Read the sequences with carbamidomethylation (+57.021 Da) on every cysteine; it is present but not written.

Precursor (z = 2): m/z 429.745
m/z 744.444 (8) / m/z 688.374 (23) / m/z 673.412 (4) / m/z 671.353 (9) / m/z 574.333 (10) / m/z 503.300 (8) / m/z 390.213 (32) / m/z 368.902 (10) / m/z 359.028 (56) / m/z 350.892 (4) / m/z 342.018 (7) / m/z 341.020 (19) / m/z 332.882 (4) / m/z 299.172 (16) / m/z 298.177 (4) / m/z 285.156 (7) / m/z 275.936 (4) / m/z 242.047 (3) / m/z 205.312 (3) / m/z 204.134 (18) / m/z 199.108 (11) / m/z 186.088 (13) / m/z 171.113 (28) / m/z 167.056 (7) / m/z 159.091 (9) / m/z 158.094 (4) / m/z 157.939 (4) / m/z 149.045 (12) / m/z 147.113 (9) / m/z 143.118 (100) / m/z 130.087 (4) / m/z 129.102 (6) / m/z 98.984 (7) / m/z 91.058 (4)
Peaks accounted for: 129.10 = y1-H2O, 130.09 = y1-NH3, 143.12 = a2, 147.11 = y1, 159.09 = imm W, 171.11 = b2, 186.09 = int NA, 204.13 = y2, 285.16 = b3, 299.17 = int NAL, 390.21 = y3, 503.30 = y4, 574.33 = y5, 671.35 = y6-NH3, 688.37 = y6
Best candidate: AVNALWGK
Confidence: confident
Could also be: none close
PTMs: none
Formula: C40H63N11O10
Calculated monoisotopic mass: 857.4759 Da
Intensity explained: 63%
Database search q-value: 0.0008
Stretches of unproven order: A1-V2

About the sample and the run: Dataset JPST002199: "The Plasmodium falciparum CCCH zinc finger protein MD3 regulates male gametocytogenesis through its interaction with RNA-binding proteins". The study asks how the CCCH zinc finger protein MD3 controls male gametocyte development in Plasmodium falciparum. Proximity labelling (BioID) of MD3 in gametocytes, followed by mass spectrometry of the biotinylated proteins, was used to map its interaction network. Sample conditions: organism: Plasmodium falciparum. Digestion was done with trypsin. The fragments were produced by HCD.